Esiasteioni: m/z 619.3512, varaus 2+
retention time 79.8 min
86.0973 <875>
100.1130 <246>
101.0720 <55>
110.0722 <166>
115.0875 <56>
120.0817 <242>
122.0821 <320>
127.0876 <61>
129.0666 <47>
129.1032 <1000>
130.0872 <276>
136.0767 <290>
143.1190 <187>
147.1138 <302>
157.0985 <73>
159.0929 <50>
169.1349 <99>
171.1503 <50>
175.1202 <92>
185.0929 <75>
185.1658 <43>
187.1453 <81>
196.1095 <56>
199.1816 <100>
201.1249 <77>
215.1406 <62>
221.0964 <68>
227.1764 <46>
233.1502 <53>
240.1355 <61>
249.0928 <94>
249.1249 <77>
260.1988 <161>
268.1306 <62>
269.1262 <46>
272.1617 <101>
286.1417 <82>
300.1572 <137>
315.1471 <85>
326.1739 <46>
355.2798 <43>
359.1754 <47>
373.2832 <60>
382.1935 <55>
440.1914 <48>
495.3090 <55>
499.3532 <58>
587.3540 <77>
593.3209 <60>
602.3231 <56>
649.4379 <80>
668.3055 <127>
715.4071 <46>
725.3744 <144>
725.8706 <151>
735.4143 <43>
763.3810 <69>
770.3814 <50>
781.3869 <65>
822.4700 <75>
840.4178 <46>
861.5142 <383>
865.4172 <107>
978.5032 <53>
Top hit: M(ox)TKPDLYLLK (99%)
Formula: C57H96N12O16S; Explained intensity: 51%; Neutral mass: 1236.688 Da
Peaks accounted for:
  86.0973 imm L/I
  129.1032 y1-H2O
  130.0872 y1-NH3
  136.0767 imm Y
  147.1138 y1
  185.0929 b2-CH4SO
  221.0964 a2
  249.0928 b2
  260.1988 y2
  326.1739 int(PDL)
  359.1754 b3-H2O
  373.2832 y3
  495.3090 y8²⁺
  587.3540 precursor-CH4SO²⁺
  602.3231 int(PDLYL)
  649.4379 y5
  715.4071 int(PDLYLL)
  861.5142 y7
  865.4172 b7
  978.5032 b8

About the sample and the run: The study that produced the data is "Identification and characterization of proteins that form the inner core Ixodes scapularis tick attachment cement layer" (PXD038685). The study covers Ixodes scapularis and Oryctolagus cuniculus. Sample conditions: extract: urea protein extract, trypsin digest. The sample was digested using trypsin. Source instrument: Q Exactive HF.